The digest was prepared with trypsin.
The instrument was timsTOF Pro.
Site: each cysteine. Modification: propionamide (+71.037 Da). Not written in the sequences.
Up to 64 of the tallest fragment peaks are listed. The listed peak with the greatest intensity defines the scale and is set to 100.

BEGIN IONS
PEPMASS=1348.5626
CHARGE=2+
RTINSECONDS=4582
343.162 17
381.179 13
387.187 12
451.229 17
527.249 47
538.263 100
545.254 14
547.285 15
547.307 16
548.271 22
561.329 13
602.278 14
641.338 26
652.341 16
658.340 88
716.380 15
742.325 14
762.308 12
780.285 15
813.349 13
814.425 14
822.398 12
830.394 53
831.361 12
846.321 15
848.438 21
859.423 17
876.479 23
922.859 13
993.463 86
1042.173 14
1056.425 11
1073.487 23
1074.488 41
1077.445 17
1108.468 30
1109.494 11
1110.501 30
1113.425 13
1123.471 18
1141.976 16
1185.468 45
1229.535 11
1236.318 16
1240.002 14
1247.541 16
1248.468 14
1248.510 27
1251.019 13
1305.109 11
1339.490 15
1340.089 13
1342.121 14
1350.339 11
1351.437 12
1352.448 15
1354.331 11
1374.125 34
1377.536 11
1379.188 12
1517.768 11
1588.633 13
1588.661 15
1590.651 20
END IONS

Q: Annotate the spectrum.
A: {"y3": 451.229, "y4": 538.263, "y6": 814.425, "y9": 1073.487, "y10": 1247.541, "y13": 1588.661, "y21^2+": 1248.510, "b5": 545.254, "b6": 658.340, "b8": 830.394, "b9": 993.463, "b10": 1108.468, "y10-18": 1229.535, "y21-17^2+": 1240.002, "b5-18": 527.249, "b8-17": 813.349, "internal SELG": 387.187}

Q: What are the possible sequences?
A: TVQSELGDYDPDECGSDYISEFR (prob. 99%)